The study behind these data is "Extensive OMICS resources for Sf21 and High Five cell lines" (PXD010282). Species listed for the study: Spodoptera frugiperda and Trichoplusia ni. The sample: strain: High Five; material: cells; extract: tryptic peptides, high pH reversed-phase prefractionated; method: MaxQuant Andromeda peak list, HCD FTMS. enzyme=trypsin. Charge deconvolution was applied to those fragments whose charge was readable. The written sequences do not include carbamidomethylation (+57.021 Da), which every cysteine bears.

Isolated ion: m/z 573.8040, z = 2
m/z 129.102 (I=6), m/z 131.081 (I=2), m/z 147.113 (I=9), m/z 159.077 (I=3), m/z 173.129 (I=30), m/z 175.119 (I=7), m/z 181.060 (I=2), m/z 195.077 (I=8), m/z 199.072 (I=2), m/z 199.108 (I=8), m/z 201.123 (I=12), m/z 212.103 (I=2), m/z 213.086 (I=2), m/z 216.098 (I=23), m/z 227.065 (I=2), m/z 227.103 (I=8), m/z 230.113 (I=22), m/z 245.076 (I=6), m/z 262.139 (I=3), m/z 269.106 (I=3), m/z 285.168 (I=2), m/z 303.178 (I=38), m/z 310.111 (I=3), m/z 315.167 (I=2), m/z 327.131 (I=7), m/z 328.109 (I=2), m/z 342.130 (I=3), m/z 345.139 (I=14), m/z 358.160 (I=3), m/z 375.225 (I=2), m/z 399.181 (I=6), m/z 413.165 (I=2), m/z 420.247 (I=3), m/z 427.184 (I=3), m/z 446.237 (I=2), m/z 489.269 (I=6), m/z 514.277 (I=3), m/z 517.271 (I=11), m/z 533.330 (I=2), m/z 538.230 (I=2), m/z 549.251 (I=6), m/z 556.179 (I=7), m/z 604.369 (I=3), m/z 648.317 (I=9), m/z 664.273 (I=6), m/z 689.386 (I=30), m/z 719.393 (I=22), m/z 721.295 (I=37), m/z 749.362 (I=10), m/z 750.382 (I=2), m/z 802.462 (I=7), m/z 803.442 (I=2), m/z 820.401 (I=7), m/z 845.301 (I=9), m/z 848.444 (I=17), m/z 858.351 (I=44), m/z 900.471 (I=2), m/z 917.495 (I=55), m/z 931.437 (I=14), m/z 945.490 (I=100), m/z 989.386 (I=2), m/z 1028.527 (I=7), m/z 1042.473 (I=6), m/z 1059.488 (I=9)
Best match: TQDISLNLDK
ID confidence: near certain
Molecular formula: C48H83N13O19; Theoretical neutral mass: 1145.5928 Da; Error: +0.5 ppm; Matched intensity: 27%; Neutral mass: 1145.593 Da
Fragment assignments:
m/z 129.102 (I=6) (y1-18), m/z 131.081 (I=2) (?), m/z 147.113 (I=9) (y1), m/z 159.077 (I=3) (?), m/z 173.129 (I=30) (?), m/z 175.119 (I=7) (?), m/z 181.060 (I=2) (?), m/z 195.077 (I=8) (?), m/z 199.072 (I=2) (?), m/z 199.108 (I=8) (?), m/z 201.123 (I=12) (?), m/z 212.103 (I=2) (b2-18), m/z 213.086 (I=2) (b2-17), m/z 216.098 (I=23) (?), m/z 227.065 (I=2) (?), m/z 227.103 (I=8) (?), m/z 230.113 (I=22) (b2), m/z 245.076 (I=6) (?), m/z 262.139 (I=3) (y2), m/z 269.106 (I=3) (?), m/z 285.168 (I=2) (?), m/z 303.178 (I=38) (?), m/z 310.111 (I=3) (?), m/z 315.167 (I=2) (SLN internal), m/z 327.131 (I=7) (b3-18), m/z 328.109 (I=2) (b3-17), m/z 342.130 (I=3) (?), m/z 345.139 (I=14) (b3), m/z 358.160 (I=3) (?), m/z 375.225 (I=2) (y3), m/z 399.181 (I=6) (?), m/z 413.165 (I=2) (?), m/z 420.247 (I=3) (?), m/z 427.184 (I=3) (?), m/z 446.237 (I=2) (?), m/z 489.269 (I=6) (y4), m/z 514.277 (I=3) (y9-18^2), m/z 517.271 (I=11) (?), m/z 533.330 (I=2) (?), m/z 538.230 (I=2) (?), m/z 549.251 (I=6) (?), m/z 556.179 (I=7) (?), m/z 604.369 (I=3) (?), m/z 648.317 (I=9) (?), m/z 664.273 (I=6) (?), m/z 689.386 (I=30) (y6), m/z 719.393 (I=22) (?), m/z 721.295 (I=37) (?), m/z 749.362 (I=10) (?), m/z 750.382 (I=2) (?), m/z 802.462 (I=7) (y7), m/z 803.442 (I=2) (?), m/z 820.401 (I=7) (?), m/z 845.301 (I=9) (?), m/z 848.444 (I=17) (?), m/z 858.351 (I=44) (?), m/z 900.471 (I=2) (y8-17), m/z 917.495 (I=55) (y8), m/z 931.437 (I=14) (?), m/z 945.490 (I=100) (?), m/z 989.386 (I=2) (?), m/z 1028.527 (I=7) (y9-17), m/z 1042.473 (I=6) (?), m/z 1059.488 (I=9) (?)